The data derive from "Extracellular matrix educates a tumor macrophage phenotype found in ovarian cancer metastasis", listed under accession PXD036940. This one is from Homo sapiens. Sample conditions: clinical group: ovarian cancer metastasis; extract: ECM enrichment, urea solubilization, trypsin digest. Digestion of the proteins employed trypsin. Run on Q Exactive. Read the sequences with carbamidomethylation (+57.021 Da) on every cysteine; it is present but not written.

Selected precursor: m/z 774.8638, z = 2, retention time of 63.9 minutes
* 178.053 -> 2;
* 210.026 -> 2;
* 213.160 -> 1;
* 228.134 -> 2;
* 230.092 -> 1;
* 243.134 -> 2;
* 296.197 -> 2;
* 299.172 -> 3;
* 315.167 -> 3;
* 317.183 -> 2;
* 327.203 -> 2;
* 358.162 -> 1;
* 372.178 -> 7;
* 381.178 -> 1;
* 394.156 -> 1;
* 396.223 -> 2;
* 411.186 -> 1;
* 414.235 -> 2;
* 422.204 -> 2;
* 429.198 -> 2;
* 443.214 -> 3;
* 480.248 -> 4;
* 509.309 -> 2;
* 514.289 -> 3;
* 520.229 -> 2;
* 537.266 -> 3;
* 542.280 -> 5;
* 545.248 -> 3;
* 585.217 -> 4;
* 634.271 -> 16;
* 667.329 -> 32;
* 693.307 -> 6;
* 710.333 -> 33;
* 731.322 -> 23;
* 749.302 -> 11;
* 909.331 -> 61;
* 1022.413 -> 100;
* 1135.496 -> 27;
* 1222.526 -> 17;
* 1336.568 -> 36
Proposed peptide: VLNSLLCDNGQCR [99%]
Explained intensity: 66%; Bonds covered: 8 of 12; Taxon: Homo sapiens; Cleavage: one end was not made by the enzyme
What each peak is:
mz,ion
520.229,y4+
634.271,y5+
749.302,y6+
909.331,y7+
1022.413,y8+
1135.496,y9+
1222.526,y10+
1336.568,y11+
213.160,b2+
327.203,b3+
414.235,b4+
396.223,b4-H2O+
509.309,b5-H2O+
228.134,internal LN
315.167,internal LNS